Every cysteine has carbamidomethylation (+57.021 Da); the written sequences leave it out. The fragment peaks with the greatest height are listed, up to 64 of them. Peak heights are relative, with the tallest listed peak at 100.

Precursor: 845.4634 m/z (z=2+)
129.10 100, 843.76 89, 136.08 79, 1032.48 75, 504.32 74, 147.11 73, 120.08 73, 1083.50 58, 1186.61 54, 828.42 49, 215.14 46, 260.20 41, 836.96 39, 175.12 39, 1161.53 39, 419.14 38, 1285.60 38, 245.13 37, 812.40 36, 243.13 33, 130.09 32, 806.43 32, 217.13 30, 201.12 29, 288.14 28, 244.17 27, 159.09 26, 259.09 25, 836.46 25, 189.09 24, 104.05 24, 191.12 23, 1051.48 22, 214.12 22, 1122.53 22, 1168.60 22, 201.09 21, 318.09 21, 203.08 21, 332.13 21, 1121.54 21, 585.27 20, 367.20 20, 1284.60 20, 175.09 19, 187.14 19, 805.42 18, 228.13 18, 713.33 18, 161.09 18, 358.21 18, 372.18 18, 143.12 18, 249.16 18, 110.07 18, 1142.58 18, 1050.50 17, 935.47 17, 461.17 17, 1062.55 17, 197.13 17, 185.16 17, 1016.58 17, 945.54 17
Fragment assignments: 120.08 Imm-F | 129.10 y1-H2O | 130.09 y1-NH3 | 147.11 y1 | 260.20 y2 | 358.21 internal PFL | 504.32 y4 | 828.42 b7 | 836.46 precursor-H2O++ | 836.96 precursor-NH3++ | 1168.60 b11-H2O | 1186.61 b11
Assignment: NRLSEIDLSGTPFLK
How sure: probable
Mods: none
Elemental formula: C75H124N20O24
Mass error: +1.5 ppm
Explained intensity: 29%
Bond coverage: 4 of 14
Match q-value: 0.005
Observed mass: 1688.912 Da
Order taken from the database: N1-D7, L8-T11, P12-F13

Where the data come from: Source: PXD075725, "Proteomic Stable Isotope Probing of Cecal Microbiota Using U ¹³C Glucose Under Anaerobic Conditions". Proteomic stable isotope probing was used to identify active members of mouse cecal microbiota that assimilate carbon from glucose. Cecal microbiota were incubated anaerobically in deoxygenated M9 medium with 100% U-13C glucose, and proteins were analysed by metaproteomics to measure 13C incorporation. Experimental condition: organism: mouse cecal microbiota; treatment: 100% U-13C glucose labelling; medium: deoxygenated M9 medium with 0.3 g/L sodium thioglycolate; setting: anaerobic incubation. Proteolytic enzyme: trypsin. The spectra come from Orbitrap Fusion Lumos, and fragmentation was by HCD.